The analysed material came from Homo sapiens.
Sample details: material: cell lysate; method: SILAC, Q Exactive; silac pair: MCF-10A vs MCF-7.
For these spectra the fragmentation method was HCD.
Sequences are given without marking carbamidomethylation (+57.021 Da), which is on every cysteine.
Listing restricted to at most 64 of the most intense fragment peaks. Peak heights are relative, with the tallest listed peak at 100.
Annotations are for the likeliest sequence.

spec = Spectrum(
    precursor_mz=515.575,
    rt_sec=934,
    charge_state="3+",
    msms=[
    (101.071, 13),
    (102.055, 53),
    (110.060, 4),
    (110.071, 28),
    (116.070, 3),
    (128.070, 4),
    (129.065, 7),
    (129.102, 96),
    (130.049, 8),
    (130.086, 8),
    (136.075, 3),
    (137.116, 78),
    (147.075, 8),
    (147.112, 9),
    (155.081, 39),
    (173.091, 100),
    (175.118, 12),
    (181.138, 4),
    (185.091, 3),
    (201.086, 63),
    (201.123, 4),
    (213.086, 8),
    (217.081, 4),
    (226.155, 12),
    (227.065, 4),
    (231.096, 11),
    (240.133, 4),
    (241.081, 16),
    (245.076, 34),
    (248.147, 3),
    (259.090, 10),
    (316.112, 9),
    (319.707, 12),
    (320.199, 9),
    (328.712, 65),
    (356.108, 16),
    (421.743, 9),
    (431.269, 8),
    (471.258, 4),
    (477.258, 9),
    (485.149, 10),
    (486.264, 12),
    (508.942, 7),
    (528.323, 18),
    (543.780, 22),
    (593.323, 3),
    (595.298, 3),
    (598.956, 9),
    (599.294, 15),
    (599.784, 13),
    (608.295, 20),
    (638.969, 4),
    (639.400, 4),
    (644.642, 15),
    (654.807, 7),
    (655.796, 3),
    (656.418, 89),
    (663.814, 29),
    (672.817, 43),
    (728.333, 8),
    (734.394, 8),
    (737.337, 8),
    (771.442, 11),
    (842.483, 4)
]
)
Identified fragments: 147.112 (y1 +K), 431.269 (y3 +RQ), 656.418 (y5 +PK), 328.712 (y5++), 771.442 (y6 +D), 842.483 (y7 +A), 421.743 (y7++), 486.264 (y8++ +E), 543.780 (y9++ +D), 608.295 (y10++ +E), 672.817 (y11++ +E), 737.337 (y12++ +E), 201.086 (b2 +AE), 129.102 (y1-H2O), 130.086 (y1-NH3), 320.199 (y5-NH3++), 477.258 (y8-H2O++), 599.294 (y10-H2O++), 599.784 (y10-NH3++), 663.814 (y11-H2O++), 728.333 (y12-H2O++), 173.091 (a2), 185.091 (int DP-CO), 213.086 (int DP), 217.081 (int ED-CO), 226.155 (int PK), 227.065 (int ED-H2O), 231.096 (int EE-CO), 241.081 (int EE-H2O), 245.076 (int ED), 259.090 (int EE), 316.112 (int DEA), 101.071 (immonium Q), 102.055 (immonium E)
Suggested sequence: AEEEDEADPKRQK (secure, 99%)
Modifications: none; Formula: C62H101N19O27; Bonds covered: 10 of 12; Source protein: Parathymosin (PTMS, P20962); Taxon: Homo sapiens; Observed mass: 1543.703 Da